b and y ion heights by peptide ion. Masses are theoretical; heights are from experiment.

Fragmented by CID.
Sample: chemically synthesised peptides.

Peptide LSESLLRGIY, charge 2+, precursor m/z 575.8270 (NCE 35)
969.573 [100] "b9"
485.290 [80] "b9(2+)"
621.372 [44] "y5"
950.531 [42] "y8"
182.081 [29] "y1"
475.769 [29] "y8(2+)"
799.467 [29] "b7"
508.288 [24] "y4"
856.489 [20] "b8"
530.282 [16] "b5"
821.488 [16] "y7"
201.123 [15] "b2"
428.748 [13] "b8(2+)"
734.456 [9] "y6"
352.187 [7] "y3"
643.366 [5] "b6"
1037.563 [5] "y9"
400.237 [4] "b7(2+)"
417.198 [4] "b4"
519.285 [4] "y9(2+)"
295.165 [2] "y2"
330.166 [2] "b3"

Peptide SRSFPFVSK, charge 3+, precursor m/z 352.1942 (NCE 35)
289.171 [100] "y5(2+)"
288.150 [59] "b5(2+)"
333.213 [57] "y3"
478.241 [56] "b4"
480.282 [38] "y4"
361.685 [36] "b6(2+)"
577.334 [21] "y5"
362.705 [20] "y6(2+)"
411.219 [16] "b7(2+)"
234.145 [9] "y2"
244.140 [6] "b2"
239.624 [5] "b4(2+)"
454.735 [5] "b8(2+)"
331.172 [4] "b3"
147.113 [3] "y1"
167.110 [3] "y3(2+)"
575.294 [3] "b5"
722.362 [3] "b6"
166.090 [2] "b3(2+)"

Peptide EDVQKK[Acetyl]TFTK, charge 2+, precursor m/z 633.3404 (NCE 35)
511.306 [100] "y8(2+)"
794.477 [54] "y6"
666.382 [48] "y5"
568.819 [31] "y9(2+)"
496.277 [27] "y4"
922.536 [23] "y7"
395.229 [12] "y3"
248.160 [10] "y2"
1119.568 [10] "b9"
461.771 [8] "y7(2+)"
245.077 [7] "b2"
770.404 [7] "b6"
871.452 [6] "b7"
1018.520 [6] "b8"
344.145 [4] "b3"
560.288 [4] "b9(2+)"
1021.604 [4] "y8"
397.742 [3] "y6(2+)"
472.204 [3] "b4"
600.299 [2] "b5"
436.230 [1] "b7(2+)"

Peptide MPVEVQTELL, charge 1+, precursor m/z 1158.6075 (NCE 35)
1027.513 [100] "b9"
914.429 [73] "b8"
684.339 [32] "b6"
556.280 [17] "b5"
831.446 [16] "y7"
785.386 [13] "b7"
702.403 [11] "y6"
603.335 [9] "y5"
457.212 [7] "b4"
475.276 [2] "y4"
328.169 [1] "b3"

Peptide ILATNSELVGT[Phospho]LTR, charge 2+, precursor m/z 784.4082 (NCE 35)
726.355 [100] "y6"
627.286 [34] "y5"
727.866 [16] "y13(2+)"
671.324 [15] "y12(2+)"
941.530 [15] "b9"
839.439 [13] "y7"
635.806 [11] "y11(2+)"
1055.513 [9] "y9"
1169.556 [9] "y10"
570.265 [6] "y4"
1270.604 [6] "y11"
389.251 [5] "y3"
585.282 [5] "y10(2+)"
600.335 [5] "b6"
729.378 [5] "b7"
276.167 [4] "y2"
298.213 [4] "b3"
998.552 [4] "b10"
1292.650 [4] "b12"
1341.641 [4] "y12"
227.175 [3] "b2"
513.303 [3] "b5"
528.260 [3] "y9(2+)"
842.462 [3] "b8"
968.481 [3] "y8"
399.260 [2] "b4"
1179.566 [2] "b11"
1393.697 [2] "b13"
484.744 [1] "y8(2+)"

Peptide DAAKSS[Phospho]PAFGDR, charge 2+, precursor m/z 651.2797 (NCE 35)
593.766 [100] "y11(2+)"
662.326 [82] "y6"
916.356 [32] "y8"
522.729 [22] "y9(2+)"
558.248 [22] "y10(2+)"
494.236 [12] "y4"
473.235 [11] "b5"
347.167 [9] "y3"
829.324 [9] "y7"
565.273 [8] "y5"
1127.441 [8] "b11"
640.234 [6] "b6"
386.203 [5] "b4"
258.108 [4] "b3"
955.392 [4] "b9"
506.710 [3] "b10(2+)"
1044.451 [3] "y9"
564.224 [2] "b11(2+)"
808.324 [2] "b8"
1012.414 [2] "b10"
290.146 [1] "y2"
320.621 [1] "b6(2+)"
369.147 [1] "b7(2+)"
458.682 [1] "y8(2+)"

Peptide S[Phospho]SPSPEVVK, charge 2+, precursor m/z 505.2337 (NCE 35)
378.219 [100] "y7(2+)"
755.430 [44] "y7"
255.038 [15] "b2"
439.122 [15] "b4"
658.377 [13] "y6"
571.345 [12] "y5"
246.181 [9] "y2"
863.355 [8] "b8"
764.286 [4] "b7"
147.113 [3] "y1"
345.250 [3] "y3"
474.292 [1] "y4"

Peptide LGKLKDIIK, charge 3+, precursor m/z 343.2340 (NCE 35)
457.805 [100] "y8(2+)"
441.295 [10] "b8(2+)"
328.211 [9] "b6(2+)"
429.295 [8] "y7(2+)"
488.308 [8] "y4"
270.697 [7] "b5(2+)"
147.113 [6] "y1"
373.281 [6] "y3"
171.113 [4] "b2"
260.197 [4] "y2"
384.753 [4] "b7(2+)"
540.387 [3] "b5"
299.208 [2] "b3"
365.247 [2] "y6(2+)"
768.498 [2] "b7"
412.292 [1] "b4"
729.487 [1] "y6"